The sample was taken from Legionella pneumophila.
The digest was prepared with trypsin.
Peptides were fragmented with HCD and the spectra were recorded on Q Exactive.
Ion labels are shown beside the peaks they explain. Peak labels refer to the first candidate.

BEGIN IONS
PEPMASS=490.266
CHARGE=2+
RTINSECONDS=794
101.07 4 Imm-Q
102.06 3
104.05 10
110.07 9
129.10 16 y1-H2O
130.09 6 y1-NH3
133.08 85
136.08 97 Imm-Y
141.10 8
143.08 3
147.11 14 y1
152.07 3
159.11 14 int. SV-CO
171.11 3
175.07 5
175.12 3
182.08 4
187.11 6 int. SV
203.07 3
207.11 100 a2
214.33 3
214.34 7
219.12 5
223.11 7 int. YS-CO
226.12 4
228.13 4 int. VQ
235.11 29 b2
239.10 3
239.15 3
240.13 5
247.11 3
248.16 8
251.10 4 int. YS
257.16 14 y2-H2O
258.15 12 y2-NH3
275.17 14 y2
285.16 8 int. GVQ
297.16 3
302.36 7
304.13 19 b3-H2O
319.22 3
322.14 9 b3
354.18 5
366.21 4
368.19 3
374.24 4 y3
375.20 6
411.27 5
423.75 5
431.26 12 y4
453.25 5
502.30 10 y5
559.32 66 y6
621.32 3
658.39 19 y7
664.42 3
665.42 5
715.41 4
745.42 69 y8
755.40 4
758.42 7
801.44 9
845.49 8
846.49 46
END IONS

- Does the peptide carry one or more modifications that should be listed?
  No, none to report.

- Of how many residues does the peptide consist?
  10 residues long.

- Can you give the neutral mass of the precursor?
  978.517 Da, i.e. (m/z − 1.00728) × 2.

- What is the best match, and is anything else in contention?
  AYSVGAGVQK (secure, 99%)

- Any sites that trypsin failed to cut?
  The peptide contains none.

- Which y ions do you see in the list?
  y1, y2, y3, y4, y5, y6, y7 and y8.

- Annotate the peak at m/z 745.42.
  m/z 745.42 represents y8, namely the last 8 residues (SVGAGVQK), charge 1+.

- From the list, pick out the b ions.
  b2 and b3.